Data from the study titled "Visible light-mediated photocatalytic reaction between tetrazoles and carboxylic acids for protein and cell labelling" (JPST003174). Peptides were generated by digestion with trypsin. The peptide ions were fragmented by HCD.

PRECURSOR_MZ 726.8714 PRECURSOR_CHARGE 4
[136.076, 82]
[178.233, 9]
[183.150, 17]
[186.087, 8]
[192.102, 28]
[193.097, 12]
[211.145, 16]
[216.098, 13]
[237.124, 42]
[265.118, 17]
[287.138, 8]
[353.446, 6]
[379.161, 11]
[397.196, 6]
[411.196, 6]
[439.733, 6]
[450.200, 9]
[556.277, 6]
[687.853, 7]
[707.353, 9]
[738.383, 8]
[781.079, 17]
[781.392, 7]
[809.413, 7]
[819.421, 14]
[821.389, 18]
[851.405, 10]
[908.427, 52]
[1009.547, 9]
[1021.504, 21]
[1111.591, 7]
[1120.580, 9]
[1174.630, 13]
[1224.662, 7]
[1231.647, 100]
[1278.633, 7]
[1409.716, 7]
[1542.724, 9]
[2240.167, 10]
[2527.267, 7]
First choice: YTNANTPDRLQQASLPLLSNTNC[+57.0215]K[+57.0215]K (0.35)
Marked peaks:
[136.076, 82] "Y immonium"
[178.233, 9] "unassigned"
[183.150, 17] "internal LP-CO"
[186.087, 8] "internal NA"
[192.102, 28] "unassigned"
[193.097, 12] "unassigned"
[211.145, 16] "internal LP"
[216.098, 13] "internal TN"
[237.124, 42] "a(2)"
[265.118, 17] "b(2)"
[287.138, 8] "unassigned"
[353.446, 6] "unassigned"
[379.161, 11] "b(3)"
[397.196, 6] "unassigned"
[411.196, 6] "y(6)^2"
[439.733, 6] "unassigned"
[450.200, 9] "b(4)"
[556.277, 6] "unassigned"
[687.853, 7] "unassigned"
[707.353, 9] "y(5)"
[738.383, 8] "internal PDRLQQ"
[781.079, 17] "y(20)^3"
[781.392, 7] "unassigned"
[809.413, 7] "unassigned"
[819.421, 14] "unassigned"
[821.389, 18] "y(6)"
[851.405, 10] "unassigned"
[908.427, 52] "y(7)"
[1009.547, 9] "unassigned"
[1021.504, 21] "y(8)"
[1111.591, 7] "y(19)-H2O^2"
[1120.580, 9] "y(19)^2"
[1174.630, 13] "unassigned"
[1224.662, 7] "unassigned"
[1231.647, 100] "y(10)"
[1278.633, 7] "b(23)-NH3^2"
[1409.716, 7] "unassigned"
[1542.724, 9] "b(14)-H2O"
[2240.167, 10] "y(19)"
[2527.267, 7] "unassigned"